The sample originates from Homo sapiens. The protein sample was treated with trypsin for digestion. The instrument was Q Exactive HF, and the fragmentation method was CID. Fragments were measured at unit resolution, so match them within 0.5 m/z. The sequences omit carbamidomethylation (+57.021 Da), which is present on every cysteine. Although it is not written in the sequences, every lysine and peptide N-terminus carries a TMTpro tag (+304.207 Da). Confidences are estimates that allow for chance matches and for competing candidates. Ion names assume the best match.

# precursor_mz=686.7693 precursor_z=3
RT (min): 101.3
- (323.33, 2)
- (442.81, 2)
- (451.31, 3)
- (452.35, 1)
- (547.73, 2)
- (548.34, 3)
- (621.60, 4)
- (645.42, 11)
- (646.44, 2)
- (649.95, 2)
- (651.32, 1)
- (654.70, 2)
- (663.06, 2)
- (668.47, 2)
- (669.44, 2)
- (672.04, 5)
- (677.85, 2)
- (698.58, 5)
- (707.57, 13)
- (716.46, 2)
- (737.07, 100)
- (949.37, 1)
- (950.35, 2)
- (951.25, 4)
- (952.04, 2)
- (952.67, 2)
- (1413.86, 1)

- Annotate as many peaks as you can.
  451.31 y1+ +K, 548.34 y2+ +P, 645.42 y3+ +P, 716.46 y4+ +A, 442.81 b2++ +FK, 621.60 b5++ +PIF, 672.04 b6++ +T, 1413.86 b7+ +A, 707.57 b7++, 646.44 y3+ M+1

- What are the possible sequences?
  FKPIFTAPPK - 0.99

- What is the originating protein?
  Nuclear envelope pore membrane protein POM 121 (POM121, Q96HA1), residues 728 to 737; the same sequence is also encoded elsewhere (other genes: 2).

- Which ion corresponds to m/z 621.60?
  m/z 621.60, ion b5++, the first 5 residues (FKPIF), charge 2+.

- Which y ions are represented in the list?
  y1, y2, y3 and y4.